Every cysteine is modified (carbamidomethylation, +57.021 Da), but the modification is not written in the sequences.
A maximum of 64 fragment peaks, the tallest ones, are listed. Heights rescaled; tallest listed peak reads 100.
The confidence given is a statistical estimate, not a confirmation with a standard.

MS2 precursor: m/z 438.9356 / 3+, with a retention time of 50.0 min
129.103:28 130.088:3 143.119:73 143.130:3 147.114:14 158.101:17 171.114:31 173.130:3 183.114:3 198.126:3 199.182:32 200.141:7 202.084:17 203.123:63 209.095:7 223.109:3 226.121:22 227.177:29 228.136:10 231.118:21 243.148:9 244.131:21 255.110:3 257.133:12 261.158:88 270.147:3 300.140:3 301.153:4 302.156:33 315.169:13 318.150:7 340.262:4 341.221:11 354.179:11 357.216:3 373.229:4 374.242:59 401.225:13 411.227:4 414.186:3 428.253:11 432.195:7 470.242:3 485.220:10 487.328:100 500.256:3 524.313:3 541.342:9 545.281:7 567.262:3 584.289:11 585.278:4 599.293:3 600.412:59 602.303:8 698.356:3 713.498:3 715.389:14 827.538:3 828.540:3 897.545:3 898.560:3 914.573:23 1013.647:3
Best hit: AVMVSNILLINK (99%)
Molecular formula: C59H107N15O16S | Calculated monoisotopic mass: 1313.7741 Da | Matched intensity: 86% | Protein: Guanine deaminase (GDA, Q9Y2T3) | Protein positions: 346-357 | Order taken from the database: A1-V2
Marked peaks: y1-H2O = 129.10; y1-NH3 = 130.09; a2 = 143.12; y1 = 147.11; b2 = 171.11; IL-CO internal = 199.18; NI-CO internal = 200.14; SN internal = 202.08; VM-CO internal = 203.12; IL internal = 227.18; NI internal = 228.14; VM internal = 231.12; y2-H2O = 243.15; y2-NH3 = 244.13; y2 = 261.16; MVS-H2O internal = 300.14; VSN internal = 301.15; b3 = 302.16; SNI internal = 315.17; MVS internal = 318.15; ILL internal = 340.26; NIL internal = 341.22; y3-NH3 = 357.22; a4 = 373.23; y3 = 374.24; b4 = 401.23; SNIL internal = 428.25; MVSN internal = 432.20; b5-H2O = 470.24; y4 = 487.33; b6-H2O = 584.29; b6-NH3 = 585.28; y5 = 600.41; b6 = 602.30; b7-NH3 = 698.36; y6 = 713.50; b7 = 715.39; y7 = 827.54; y7 iso1 = 828.54; y8-NH3 = 897.55; y8 = 914.57; y9 = 1013.65

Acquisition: Species: Homo sapiens. Digestion of the proteins employed trypsin. Fragmented by HCD.